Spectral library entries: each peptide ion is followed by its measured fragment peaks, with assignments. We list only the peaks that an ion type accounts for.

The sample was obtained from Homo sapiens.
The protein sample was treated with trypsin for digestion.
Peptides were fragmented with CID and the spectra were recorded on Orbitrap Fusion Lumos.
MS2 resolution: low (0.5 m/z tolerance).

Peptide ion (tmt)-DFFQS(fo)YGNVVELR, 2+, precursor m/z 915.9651
288.22 289 y2
345.22 490 b1
417.28 81 y3
464.28 146 a2
492.35 306 b2
516.39 89 y4
611.38 136 a3
615.50 69 y5
639.41 410 b3
729.53 86 y6
739.47 100 a4
749.51 73 b4-H2O
767.49 480 b4
786.59 228 y7
854.49 67 a5
882.61 248 b5
907.33 429 p-H2O++
949.62 171 y8
1045.62 115 b6
1064.66 486 y9
1102.69 148 b7
1175.68 140 y10-NH3
1192.68 500 y10
1216.69 470 b8
1315.75 484 b9
1339.74 657 y11
1414.74 373 b10
1486.87 775 y12
1488.00 60 y12 isotope
1543.84 999 b11
1656.90 256 b12
Chance of being right: 90%

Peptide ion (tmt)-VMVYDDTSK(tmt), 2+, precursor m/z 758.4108
301.29 229 a1
329.28 456 b1
358.30 162 y1-H2O
376.35 271 y1
460.34 612 b2
461.37 239 b2 isotope
463.36 192 y2
531.42 140 a3
559.42 494 b3
564.47 999 y3
679.54 806 y4
794.53 223 y5
837.58 535 b5
952.58 673 b6
957.55 511 y6
1056.59 148 y7
1187.66 246 y8
Chance of being right: 99%

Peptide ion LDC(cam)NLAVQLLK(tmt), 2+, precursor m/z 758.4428
376.34 697 y1
471.33 143 y2-H2O
489.45 691 y2
503.33 64 b4
588.38 65 a5
599.32 88 b5-NH3
602.50 500 y3
616.32 242 b5
644.55 117 y9++
659.44 40 a6
670.32 168 b6-NH3
687.45 271 b6
712.49 86 y4-H2O
730.58 999 y4
749.59 357 p-H2O++
769.39 157 b7-NH3
786.48 272 b7
829.68 561 y5
830.61 37 y5 isotope
897.49 96 b8-NH3
900.65 582 y6
914.54 173 b8
1010.59 122 b9-NH3
1013.83 106 y7
1027.60 377 b9
1122.73 39 b10-H2O
1123.67 122 b10-NH3
1127.82 38 y8
1140.65 462 b10
Chance of being right: 99%

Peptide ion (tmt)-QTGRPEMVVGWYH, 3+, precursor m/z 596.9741
301.20 20 y2-H2O
319.18 43 y2
336.69 31 b4++
449.88 33 b6++
562.38 37 y4
564.95 71 b8++
591.09 31 p-H2O+++
614.61 73 b9++
642.93 143 b10++
736.02 496 b11++
817.54 999 b12++
1284.78 27 b10
Chance of being right: 99%